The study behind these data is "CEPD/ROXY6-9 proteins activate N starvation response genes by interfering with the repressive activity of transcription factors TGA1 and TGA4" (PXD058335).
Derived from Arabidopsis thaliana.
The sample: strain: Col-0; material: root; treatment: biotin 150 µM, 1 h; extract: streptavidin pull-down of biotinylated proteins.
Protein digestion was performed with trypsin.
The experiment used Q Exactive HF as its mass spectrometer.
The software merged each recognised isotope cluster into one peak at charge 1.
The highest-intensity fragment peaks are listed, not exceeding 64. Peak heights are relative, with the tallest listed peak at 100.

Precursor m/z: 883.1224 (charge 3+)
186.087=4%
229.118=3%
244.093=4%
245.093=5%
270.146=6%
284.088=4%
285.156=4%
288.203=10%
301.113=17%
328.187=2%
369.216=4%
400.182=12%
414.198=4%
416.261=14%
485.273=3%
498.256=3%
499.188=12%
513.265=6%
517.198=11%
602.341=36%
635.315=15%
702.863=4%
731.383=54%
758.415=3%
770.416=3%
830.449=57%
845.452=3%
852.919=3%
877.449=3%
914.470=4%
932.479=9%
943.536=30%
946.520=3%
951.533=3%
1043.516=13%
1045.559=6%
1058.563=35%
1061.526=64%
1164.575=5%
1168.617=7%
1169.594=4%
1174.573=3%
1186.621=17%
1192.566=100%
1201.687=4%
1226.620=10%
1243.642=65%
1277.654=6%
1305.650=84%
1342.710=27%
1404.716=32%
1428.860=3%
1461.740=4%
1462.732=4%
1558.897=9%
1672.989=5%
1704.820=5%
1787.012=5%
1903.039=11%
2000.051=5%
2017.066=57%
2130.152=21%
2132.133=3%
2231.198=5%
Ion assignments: {"y2+": 288.203, "y3+": 416.261, "y4+": 602.341, "y5+": 731.383, "y6+": 830.449, "y7+": 943.536, "y8+": 1058.563, "y9+": 1186.621, "y10+": 1243.642, "y11+": 1342.710, "b2+": 270.146, "b3+": 369.216, "b4+": 498.256, "b5+": 635.315, "b8+": 932.479, "b9+": 1061.526, "b10+": 1192.566, "b11+": 1305.650, "b12+": 1404.716, "b12++": 702.863, "b13+": 1461.740, "b15+": 1704.820, "b15++": 852.919, "y9-H2O+": 1168.617, "y9-NH3+": 1169.594, "y10-NH3+": 1226.620, "b8-H2O+": 914.470, "b9-H2O+": 1043.516, "a10+": 1164.575, "a11+": 1277.654, "precursor-NH3+++": 877.449, "internal GQ": 186.087, "internal VE": 229.118, "internal QD": 244.093, "internal VGQ": 285.156, "internal GQD": 301.113, "internal DLV": 328.187, "internal VGQD": 400.182, "internal GQDL": 414.198, "b13+ M+1": 1462.732}
ID: [Formyl]-LQVEHPVTEMIVGQDLVEWQIR
Conf.: leaning
Measured neutral mass: 2646.345 Da